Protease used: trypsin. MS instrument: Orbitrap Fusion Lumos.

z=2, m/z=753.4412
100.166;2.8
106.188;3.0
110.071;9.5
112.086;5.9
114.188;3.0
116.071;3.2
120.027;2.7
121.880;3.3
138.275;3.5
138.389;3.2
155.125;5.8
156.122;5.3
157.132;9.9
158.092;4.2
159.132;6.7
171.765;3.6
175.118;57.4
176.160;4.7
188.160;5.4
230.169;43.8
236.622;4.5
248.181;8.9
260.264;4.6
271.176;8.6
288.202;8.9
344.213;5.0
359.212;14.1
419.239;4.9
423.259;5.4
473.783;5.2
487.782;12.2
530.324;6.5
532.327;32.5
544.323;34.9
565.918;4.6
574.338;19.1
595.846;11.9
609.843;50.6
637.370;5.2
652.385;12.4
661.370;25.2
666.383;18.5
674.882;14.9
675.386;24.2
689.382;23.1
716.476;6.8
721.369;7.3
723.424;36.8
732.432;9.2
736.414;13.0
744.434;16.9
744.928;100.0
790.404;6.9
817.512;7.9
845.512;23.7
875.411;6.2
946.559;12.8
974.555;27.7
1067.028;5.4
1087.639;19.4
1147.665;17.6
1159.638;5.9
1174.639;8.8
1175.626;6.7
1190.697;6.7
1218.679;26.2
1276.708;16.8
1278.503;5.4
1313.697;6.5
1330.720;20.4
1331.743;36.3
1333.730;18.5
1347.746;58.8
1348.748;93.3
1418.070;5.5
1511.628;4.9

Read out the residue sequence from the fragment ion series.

Charge 2+ and m/z 753.4412 put the neutral mass of the precursor at 1504.868 Da.

y ions: C-terminus first, starting mass water plus a proton (19.018):
y1 175.118: +156.100 = R
y2 288.202: +113.084 = L/I
y3 419.239: +131.037 = M
y4 532.327: +113.088 = L/I
y5 661.370: +129.043 = E
y6 790.404: +129.034 = E
y7 1147.665: +357.261 = K(+229.16)
Difference between MH+ and the last y ion: 358.21 = E with the terminal +229.16

b series, N-terminal residue first, counted from a proton (1.007):
b1 359.212: +358.205 = E with the terminal +229.16
b2 716.476: +357.264 = K(+229.16)
b3 845.512: +129.036 = E
b4 974.555: +129.043 = E
b5 1087.639: +113.084 = L/I
b6 1218.679: +131.040 = M
Remainder from the last b ion to MH+ minus water: 269.19 = a gap that could be L/I + R

Result: [TMT6plex]-EK[TMT6plex]EELMLR, 1504.869 Da (calculated). The steps do not tell L from I, so the letters chosen there are not shown by the ladders.

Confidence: 99%
Fragment matches:
  175.118 y1
  288.202 y2
  419.239 y3
  532.327 y4
  661.370 y5
  790.404 y6
  1147.665 y7
  574.338 y7^2+
  359.212 b1
  716.476 b2
  845.512 b3
  974.555 b4
  487.782 b4^2+
  1087.639 b5
  544.323 b5^2+
  1218.679 b6
  609.843 b6^2+
  666.383 b7^2+
  158.092 y1-17
  271.176 y2-17
  817.512 a3
  946.559 a4
  744.434 prec-18^2+
  744.928 prec-17^2+
  112.086 immonium R-17
  230.169 cleaved tag